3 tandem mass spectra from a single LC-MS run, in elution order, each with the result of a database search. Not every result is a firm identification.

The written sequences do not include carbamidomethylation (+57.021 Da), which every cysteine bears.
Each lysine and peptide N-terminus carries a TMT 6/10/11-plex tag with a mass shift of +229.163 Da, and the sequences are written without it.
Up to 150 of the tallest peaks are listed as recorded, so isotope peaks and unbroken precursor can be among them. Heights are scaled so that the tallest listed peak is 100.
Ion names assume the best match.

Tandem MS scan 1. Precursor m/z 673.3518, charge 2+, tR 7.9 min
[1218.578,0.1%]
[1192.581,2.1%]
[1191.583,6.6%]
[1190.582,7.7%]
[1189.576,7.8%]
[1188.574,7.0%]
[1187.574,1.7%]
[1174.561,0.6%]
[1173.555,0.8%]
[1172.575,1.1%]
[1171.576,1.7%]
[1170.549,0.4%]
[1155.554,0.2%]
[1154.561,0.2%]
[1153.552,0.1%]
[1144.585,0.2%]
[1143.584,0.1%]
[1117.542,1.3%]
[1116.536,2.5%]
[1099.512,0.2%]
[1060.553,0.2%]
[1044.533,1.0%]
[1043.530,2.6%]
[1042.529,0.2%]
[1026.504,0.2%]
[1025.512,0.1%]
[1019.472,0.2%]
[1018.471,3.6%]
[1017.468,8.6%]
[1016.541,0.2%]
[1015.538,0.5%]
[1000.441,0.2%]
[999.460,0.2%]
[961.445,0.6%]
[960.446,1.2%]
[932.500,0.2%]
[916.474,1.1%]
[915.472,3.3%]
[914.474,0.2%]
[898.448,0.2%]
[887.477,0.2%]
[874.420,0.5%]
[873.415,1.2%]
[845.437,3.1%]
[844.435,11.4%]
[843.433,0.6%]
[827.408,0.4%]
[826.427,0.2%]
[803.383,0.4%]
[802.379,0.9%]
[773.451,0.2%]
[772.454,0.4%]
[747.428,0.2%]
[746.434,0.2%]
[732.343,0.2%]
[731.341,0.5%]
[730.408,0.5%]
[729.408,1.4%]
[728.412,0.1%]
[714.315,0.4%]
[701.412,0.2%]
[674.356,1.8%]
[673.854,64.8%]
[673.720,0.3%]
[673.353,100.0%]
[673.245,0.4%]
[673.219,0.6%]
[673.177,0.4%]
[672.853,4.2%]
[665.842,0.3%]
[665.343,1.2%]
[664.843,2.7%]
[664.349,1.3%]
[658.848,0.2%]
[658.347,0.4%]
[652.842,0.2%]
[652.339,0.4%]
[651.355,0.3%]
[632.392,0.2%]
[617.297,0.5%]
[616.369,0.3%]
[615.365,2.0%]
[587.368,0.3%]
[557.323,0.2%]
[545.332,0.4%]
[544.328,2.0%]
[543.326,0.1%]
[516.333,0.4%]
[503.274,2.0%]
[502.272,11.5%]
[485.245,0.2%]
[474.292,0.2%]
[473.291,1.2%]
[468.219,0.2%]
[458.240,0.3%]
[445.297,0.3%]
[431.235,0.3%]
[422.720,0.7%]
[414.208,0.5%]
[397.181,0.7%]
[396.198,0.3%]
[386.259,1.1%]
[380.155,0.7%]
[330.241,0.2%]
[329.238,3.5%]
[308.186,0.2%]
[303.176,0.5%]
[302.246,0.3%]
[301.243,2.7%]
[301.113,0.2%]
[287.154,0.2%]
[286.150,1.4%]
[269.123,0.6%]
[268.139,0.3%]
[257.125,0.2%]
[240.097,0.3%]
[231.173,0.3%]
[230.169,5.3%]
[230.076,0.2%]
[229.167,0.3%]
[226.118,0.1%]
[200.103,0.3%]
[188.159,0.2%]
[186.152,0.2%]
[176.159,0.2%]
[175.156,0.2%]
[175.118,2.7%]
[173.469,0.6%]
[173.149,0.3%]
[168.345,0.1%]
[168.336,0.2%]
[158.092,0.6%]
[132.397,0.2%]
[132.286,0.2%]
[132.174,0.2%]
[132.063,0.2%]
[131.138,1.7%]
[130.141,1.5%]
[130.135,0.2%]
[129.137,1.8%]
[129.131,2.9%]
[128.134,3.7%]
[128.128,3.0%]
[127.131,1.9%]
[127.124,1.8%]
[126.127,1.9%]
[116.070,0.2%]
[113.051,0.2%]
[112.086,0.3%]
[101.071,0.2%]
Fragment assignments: y1 at 175.118, y2 at 303.176, y3 at 431.235, y4 at 502.272, y5 at 617.297, y6 at 731.341, y7 at 802.379, y8 at 873.415, y9 at 960.446, y10 at 1017.468, b1 at 329.238, b2 at 386.259, b3 at 473.291, b4 at 544.328, b5 at 615.365, b6 at 729.408, b7 at 844.435, b8 at 915.472, b9 at 1043.530, y1-NH3 at 158.092, y2-NH3 at 286.150, y3-NH3 at 414.208, y4-NH3 at 485.245, y6-NH3 at 714.315, y10-H2O at 999.460, y10-NH3 at 1000.441, b7-H2O at 826.427, b7-NH3 at 827.408, b8-NH3 at 898.448, b9-H2O at 1025.512, b9-NH3 at 1026.504, b10-NH3 at 1154.561, a1 at 301.243, a3 at 445.297, a4 at 516.333, a5 at 587.368, a6 at 701.412, a8 at 887.477, a9 at 1015.538, precursor-H2O++ at 664.349, precursor-NH3++ at 664.843, precursor++ at 673.353, int AQ at 200.103, int ND at 230.076, int QQ at 257.125, int AND at 301.113, immonium Q at 101.071, immonium R-NH3 at 112.086, tag ion at 230.169, tag reporter at 126.127, tag reporter at 127.124, tag reporter at 127.131, tag reporter at 128.128, tag reporter at 128.134, tag reporter at 129.131, tag reporter at 129.137, tag reporter at 130.135, tag reporter at 130.141, tag reporter at 131.138, tag ion 13C at 231.173, y2-NH3 13C at 287.154, a1 13C at 302.246, b1 13C at 330.241, b3 13C at 474.292, y4 13C at 503.274, b4 13C at 545.332, b5 13C at 616.369, precursor-NH3++ 13C at 665.343, precursor-NH3++ 13C2 at 665.842, precursor++ 13C at 673.854, precursor++ 13C2 at 674.356, b6 13C at 730.408, y6 13C at 732.343, y7 13C at 803.383, b7 13C at 845.437, y8 13C at 874.420, b8 13C at 916.474, y9 13C at 961.445, a9 13C at 1016.541, y10 13C at 1018.471, y10 13C2 at 1019.472, b9 13C at 1044.533
Sequence: VGSAANDAQQR [0.99]
Chemical formula: C51[13C]4H93N18[15N]O20
Monoisotopic mass: 1344.6949 Da
Precursor mass error: -4.3 ppm
Protein match: Serine hydroxymethyltransferase (CTHT_0047070, G0S9T2)
Species: Chaetomium thermophilum

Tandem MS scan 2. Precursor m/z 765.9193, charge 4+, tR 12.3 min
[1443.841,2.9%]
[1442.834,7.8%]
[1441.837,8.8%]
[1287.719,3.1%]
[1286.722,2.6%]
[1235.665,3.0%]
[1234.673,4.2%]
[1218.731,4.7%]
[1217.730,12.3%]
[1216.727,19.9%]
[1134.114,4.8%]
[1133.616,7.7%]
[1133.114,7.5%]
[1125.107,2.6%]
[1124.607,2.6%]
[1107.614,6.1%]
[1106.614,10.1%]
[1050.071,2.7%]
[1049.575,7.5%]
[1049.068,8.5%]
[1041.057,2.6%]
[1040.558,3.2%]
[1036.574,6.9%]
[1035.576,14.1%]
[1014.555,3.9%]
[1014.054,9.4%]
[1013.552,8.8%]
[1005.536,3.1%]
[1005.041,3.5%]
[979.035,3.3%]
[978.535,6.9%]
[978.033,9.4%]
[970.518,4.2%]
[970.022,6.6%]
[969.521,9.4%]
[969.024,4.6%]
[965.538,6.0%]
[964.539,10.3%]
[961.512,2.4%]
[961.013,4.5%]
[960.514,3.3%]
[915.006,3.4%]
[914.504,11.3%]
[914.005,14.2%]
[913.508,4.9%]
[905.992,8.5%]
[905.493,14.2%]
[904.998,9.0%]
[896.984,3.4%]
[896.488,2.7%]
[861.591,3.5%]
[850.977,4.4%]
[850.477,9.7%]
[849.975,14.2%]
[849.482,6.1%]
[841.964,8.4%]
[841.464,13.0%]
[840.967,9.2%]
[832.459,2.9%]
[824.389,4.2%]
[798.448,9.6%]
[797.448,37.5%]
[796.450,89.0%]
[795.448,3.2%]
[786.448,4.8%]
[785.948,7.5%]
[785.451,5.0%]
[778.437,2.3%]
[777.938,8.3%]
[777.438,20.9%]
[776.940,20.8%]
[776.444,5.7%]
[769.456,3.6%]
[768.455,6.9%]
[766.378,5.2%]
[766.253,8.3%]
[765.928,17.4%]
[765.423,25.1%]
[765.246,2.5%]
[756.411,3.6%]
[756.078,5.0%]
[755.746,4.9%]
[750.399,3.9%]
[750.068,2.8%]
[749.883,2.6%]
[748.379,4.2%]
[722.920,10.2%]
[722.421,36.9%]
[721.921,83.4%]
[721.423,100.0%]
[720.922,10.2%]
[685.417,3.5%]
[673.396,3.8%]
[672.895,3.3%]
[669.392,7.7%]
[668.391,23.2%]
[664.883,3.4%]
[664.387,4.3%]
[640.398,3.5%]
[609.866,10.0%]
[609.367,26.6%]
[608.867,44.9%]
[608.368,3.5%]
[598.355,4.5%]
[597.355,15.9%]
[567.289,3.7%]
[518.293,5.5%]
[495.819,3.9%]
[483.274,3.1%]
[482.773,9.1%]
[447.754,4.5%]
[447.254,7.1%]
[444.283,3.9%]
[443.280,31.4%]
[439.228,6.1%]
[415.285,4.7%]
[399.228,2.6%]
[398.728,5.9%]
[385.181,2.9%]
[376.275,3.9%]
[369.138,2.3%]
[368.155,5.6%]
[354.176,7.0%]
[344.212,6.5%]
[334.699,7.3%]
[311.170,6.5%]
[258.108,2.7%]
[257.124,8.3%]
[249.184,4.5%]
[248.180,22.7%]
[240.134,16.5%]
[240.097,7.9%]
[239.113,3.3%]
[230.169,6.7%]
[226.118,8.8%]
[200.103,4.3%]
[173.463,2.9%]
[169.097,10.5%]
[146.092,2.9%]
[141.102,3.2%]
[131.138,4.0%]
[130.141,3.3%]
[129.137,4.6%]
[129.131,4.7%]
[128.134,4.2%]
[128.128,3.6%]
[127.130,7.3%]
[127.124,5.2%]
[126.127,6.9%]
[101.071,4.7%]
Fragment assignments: y1 at 376.275, y3 at 861.591, y4++ at 495.819, y6 at 1216.727, y6++ at 608.867, y7++ at 672.895, y8 at 1441.837, y8++ at 721.423, y9++ at 785.948, y10++ at 849.975, y11++ at 914.005, y12++ at 978.033, y13++ at 1013.552, y14++ at 1049.068, y16++ at 1133.114, y16+++ at 755.746, b1 at 344.212, b2 at 443.280, b4 at 597.355, b5 at 668.391, b6 at 796.450, b8 at 964.539, b9 at 1035.576, b10 at 1106.614, b11 at 1234.673, y7-NH3++ at 664.387, y9-H2O++ at 776.940, y10-H2O++ at 840.967, y10-NH3++ at 841.464, y11-H2O++ at 904.998, y11-NH3++ at 905.493, y12-H2O++ at 969.024, y12-NH3++ at 969.521, y13-NH3++ at 1005.041, y14-NH3++ at 1040.558, y16-NH3++ at 1124.607, a2 at 415.285, a5 at 640.398, a6 at 768.455, int PA-CO at 141.102, int PA at 169.097, int AQ at 200.103, int QP at 226.118, int PAA at 240.134, int QQ at 257.124, int QQ[Deamidated] at 258.108, int PAAA at 311.170, int PGAQ at 354.176, int QQQ at 385.181, int PAAAQ at 439.228, int PAAAQQ at 567.289, immonium Q at 101.071, tag ion at 230.169, tag reporter at 126.127, tag reporter at 127.124, tag reporter at 127.130, tag reporter at 128.128, tag reporter at 128.134, tag reporter at 129.131, tag reporter at 129.137, tag reporter at 130.141, tag reporter at 131.138, b2 13C at 444.283, b4 13C at 598.355, y6++ 13C at 609.367, y6++ 13C2 at 609.866, y7-NH3++ 13C at 664.883, b5 13C at 669.392, y7++ 13C at 673.396, y8++ 13C at 721.921, y8++ 13C2 at 722.421, y8++ 13C3 at 722.920, y16+++ 13C at 756.078, y16+++ 13C2 at 756.411, a6 13C at 769.456, y9-H2O++ 13C at 777.438, y9-H2O++ 13C2 at 777.938, y9-H2O++ 13C3 at 778.437, y9++ 13C at 786.448, b6 13C at 797.448, b6 13C2 at 798.448, y10-NH3++ 13C at 841.964, y10++ 13C at 850.477, y10++ 13C2 at 850.977, y11-NH3++ 13C at 905.992, y11++ 13C at 914.504, y11++ 13C2 at 915.006, b8 13C at 965.538, y12-NH3++ 13C at 970.022, y12-NH3++ 13C2 at 970.518, y12++ 13C at 978.535, y12++ 13C2 at 979.035, y13-NH3++ 13C at 1005.536, y13++ 13C at 1014.054, y13++ 13C2 at 1014.555, b9 13C at 1036.574, y14-NH3++ 13C at 1041.057, y14++ 13C at 1049.575, y14++ 13C2 at 1050.071, b10 13C at 1107.614, y16-NH3++ 13C at 1125.107, y16++ 13C at 1133.616, y16++ 13C2 at 1134.114, y6 13C at 1217.730, y6 13C2 at 1218.731, y8 13C at 1442.834, y8 13C2 at 1443.841
Sequence: NVPGAQPAAAQQQQ[Deamidated]PQPEEQKK [0.45]; NVPGAQPAAAQQQ[Deamidated]QPQPEEQKK [0.35]; NVPGAQPAAAQQ[Deamidated]QQPQPEEQKK [0.15]
Positional isomers that this scan does not fully resolve.
Protein match: Dolichyl-phosphate-mannose--protein mannosyltransferase (CTHT_0008630, G0S039)
Species: Chaetomium thermophilum

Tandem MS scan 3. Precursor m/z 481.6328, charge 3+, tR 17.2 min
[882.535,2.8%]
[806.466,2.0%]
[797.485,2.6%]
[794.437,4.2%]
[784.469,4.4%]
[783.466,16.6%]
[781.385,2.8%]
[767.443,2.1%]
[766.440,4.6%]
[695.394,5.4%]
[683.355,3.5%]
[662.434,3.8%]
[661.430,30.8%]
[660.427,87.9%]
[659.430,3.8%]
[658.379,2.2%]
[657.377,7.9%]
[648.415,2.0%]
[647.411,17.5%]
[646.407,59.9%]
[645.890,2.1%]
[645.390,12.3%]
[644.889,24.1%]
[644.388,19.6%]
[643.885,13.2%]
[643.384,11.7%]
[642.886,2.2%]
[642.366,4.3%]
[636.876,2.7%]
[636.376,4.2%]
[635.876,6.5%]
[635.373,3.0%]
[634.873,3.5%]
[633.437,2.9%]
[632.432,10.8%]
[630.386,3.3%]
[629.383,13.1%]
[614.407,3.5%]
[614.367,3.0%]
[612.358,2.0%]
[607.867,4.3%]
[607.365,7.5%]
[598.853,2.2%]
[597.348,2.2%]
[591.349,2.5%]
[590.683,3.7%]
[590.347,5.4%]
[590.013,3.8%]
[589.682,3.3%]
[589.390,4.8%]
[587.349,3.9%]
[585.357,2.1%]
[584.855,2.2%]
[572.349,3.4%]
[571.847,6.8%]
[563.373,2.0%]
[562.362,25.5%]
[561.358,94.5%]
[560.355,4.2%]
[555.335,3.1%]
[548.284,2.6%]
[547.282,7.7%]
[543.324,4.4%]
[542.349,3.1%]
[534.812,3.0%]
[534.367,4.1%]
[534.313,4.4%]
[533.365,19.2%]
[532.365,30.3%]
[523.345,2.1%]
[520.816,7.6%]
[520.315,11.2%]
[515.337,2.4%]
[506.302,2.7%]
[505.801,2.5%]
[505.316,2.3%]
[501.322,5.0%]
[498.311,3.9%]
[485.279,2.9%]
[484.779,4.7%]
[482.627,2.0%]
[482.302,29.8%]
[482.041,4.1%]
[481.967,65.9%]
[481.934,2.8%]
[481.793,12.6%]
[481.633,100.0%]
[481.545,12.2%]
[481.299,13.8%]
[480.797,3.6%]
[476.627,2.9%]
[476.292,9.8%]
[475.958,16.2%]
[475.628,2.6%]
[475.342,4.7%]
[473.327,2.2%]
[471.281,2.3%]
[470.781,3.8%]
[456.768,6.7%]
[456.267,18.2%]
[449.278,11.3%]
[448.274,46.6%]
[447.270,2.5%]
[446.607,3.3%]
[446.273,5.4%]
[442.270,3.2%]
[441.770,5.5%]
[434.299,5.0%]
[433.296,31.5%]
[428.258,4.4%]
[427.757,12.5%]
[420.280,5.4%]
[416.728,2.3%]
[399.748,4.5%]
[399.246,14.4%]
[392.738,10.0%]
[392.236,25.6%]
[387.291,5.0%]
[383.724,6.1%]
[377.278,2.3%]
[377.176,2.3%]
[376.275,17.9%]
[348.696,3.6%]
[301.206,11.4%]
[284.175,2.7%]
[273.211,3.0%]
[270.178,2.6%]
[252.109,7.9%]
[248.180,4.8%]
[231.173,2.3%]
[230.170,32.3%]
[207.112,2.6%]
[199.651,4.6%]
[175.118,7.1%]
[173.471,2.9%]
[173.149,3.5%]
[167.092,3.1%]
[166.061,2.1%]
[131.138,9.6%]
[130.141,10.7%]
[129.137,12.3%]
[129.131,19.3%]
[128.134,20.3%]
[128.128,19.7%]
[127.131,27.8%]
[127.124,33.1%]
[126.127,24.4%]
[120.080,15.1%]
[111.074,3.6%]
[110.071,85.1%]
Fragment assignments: none
Sequence: not identified

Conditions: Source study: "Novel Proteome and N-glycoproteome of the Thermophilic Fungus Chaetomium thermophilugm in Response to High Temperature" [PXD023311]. Derived from Thermochaetoides thermophila. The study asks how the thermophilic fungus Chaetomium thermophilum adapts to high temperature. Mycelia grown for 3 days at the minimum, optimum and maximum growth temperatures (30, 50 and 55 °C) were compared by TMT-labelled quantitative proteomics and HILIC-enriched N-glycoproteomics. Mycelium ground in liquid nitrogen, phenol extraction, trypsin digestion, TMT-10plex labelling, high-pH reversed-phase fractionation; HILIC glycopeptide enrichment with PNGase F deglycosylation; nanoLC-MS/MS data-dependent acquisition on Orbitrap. Sample conditions: strain: CGMCC 3.17990; material: mycelium; medium: CCM medium; time: 3 days growth; temperature: 30, 50 and 55 °C mixed in one TMT set; fraction: 11. The protein sample was treated with trypsin for digestion. The mass spectrometer used was Q Exactive Plus, with HCD as the fragmentation method.